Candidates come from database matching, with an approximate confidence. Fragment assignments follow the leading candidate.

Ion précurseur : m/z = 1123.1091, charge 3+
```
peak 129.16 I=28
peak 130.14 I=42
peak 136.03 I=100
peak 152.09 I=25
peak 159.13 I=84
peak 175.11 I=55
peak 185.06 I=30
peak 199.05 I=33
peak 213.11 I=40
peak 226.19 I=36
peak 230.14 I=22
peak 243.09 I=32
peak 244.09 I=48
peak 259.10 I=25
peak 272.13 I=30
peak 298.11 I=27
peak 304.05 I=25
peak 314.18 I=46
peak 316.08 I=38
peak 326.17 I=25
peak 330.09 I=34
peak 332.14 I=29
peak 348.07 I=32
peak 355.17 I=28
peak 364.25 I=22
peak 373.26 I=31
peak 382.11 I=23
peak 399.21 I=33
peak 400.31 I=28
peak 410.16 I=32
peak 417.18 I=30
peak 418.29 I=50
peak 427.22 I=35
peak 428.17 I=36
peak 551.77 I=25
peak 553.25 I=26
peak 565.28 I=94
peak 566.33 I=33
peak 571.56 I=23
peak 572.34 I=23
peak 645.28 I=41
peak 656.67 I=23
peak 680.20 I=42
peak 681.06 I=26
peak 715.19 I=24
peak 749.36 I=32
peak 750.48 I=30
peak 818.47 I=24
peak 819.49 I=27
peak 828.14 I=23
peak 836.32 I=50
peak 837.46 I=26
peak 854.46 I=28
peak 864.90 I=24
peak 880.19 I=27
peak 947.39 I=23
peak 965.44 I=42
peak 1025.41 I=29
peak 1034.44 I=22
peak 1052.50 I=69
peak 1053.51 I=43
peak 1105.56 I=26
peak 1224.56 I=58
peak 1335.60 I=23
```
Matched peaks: y(4) = 565.28 | imm(W) = 159.13 | y(9)-H3PO4 = 1052.50 | y(11)-H3PO4 = 1224.56 | y(1) = 175.11 | y(3) = 418.29 | y(7)-H3PO4 = 836.32 | b(3) = 314.18 | y(9)-H3PO4 isotope = 1053.51 | y(5) = 680.20 | y(8)-H3PO4 = 965.44 | b(4) = 427.22 | y(4) isotope = 566.33 | b(2) = 199.05 | y(6)-H3PO4 = 749.36 | y(13)++ = 819.49 | y(7)-H3PO4 isotope = 837.46 | y(2) = 304.05 | b(24)-H2O++ = 1335.60
ID: TPDLSNQNSSDQANEEWETASESS[Phospho]DFNER - 70% or TPDLSNQNSSDQANEEWETASES[Phospho]SDFNER - 20% or TPDLSNQNSSDQANEEWETAS[Phospho]ESSDFNER - 5%
The site of the modification is ambiguous.

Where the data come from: The sample was obtained from Mus musculus. The data come from Orbitrap Fusion Lumos. Fragment m/z values are accurate only to about 0.5.